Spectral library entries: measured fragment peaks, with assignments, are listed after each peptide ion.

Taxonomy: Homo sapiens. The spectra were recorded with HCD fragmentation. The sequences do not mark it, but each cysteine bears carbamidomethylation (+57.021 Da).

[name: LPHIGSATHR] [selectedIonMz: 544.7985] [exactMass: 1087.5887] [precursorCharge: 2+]
m/z          height       Annotation
110.071      42.3         immonium H
112.087      3.9          immonium R-NH3
120.081      9.0
129.102      4.2
136.076      3.7
138.066      3.7
143.118      8.6          internal-IG-CO
147.113      4.1
157.108      4.4          y1-H2O
158.092      3.9          y1-NH3
159.113      10.8
166.061      10.0
171.113      3.7          internal-IG
175.119      34.7         y1
178.134      3.5
183.149      11.3         a2
187.108      3.3
207.124      6.2          internal-PH-CO
211.144      5.2          b2
215.139      2.8
223.155      48.0         internal-HI-CO
235.119      46.0         internal-PH
251.150      23.6         internal-HI
295.151      3.3          y2-NH3
312.178      2.9          y2
330.193      10.1         b3-H2O
348.203      27.3         b3
439.733      9.0          y8(2+)
488.259      4.5          y9(2+)
571.295      6.8          y5
610.305      3.6          y6-H2O
611.288      5.7          y6-NH3
613.341      2.8
628.316      100.0        y6
724.376      3.9          y7-NH3
741.400      66.2         y7
801.426      3.6
878.459      27.0         y8
902.441      5.5
932.519      6.8
Match probability: 99%